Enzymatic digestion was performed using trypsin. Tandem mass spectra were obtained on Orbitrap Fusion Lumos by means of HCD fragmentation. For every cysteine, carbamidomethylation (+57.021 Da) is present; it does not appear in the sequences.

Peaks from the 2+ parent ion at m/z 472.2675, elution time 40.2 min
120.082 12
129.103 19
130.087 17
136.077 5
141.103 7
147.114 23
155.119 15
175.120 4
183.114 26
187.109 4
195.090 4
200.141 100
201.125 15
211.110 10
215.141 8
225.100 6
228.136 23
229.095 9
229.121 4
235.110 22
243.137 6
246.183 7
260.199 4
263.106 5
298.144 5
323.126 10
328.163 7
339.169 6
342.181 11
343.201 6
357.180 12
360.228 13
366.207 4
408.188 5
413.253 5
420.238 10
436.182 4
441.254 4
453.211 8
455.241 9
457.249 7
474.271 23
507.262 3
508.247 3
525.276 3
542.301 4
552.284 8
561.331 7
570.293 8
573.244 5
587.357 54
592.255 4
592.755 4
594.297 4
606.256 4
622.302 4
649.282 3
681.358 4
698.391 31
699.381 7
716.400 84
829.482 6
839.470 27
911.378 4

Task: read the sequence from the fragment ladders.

The neutral mass calculated from the precursor m/z 472.2675 and charge 2+ is 942.520 Da.

y ladder as read from the C-terminus, with water plus a proton (19.018) as the base:
y1 147.114: +128.096 = K
y2 246.183: +99.069 = V
y3 360.228: +114.045 = N
y4 474.271: +114.043 = N
y5 587.357: +113.086 = L/I
y6 716.400: +129.043 = E
y7 829.482: +113.082 = L/I
Intact peptide (MH+) less the final y ion: 114.05 = N

With a proton (1.007) as the starting point, the b ladder from the N-terminus reads:
b2 228.136: +227.129 = a gap that could be A + R, or L/I + N, or Q + V
b3 357.180: +129.044 = E

The peptide matched here is NLELNNVK; its mass is calculated as 942.513 Da. Caveat: nothing in these steps tells L from I.

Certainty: 0.99
Fragment matches:
129.103	y1-H2O
130.087	y1-NH3
147.114	y1
200.141	a2
211.110	b2-NH3
215.141	int. LE-CO
228.136	b2
229.095	int. NN
243.137	int. LE
246.183	y2
328.163	int. NNV
339.169	b3-H2O
342.181	int. LNN
343.201	y3-NH3
357.180	b3
360.228	y3
457.249	y4-NH3
474.271	y4
587.357	y5
698.391	y6-H2O
716.400	y6
829.482	y7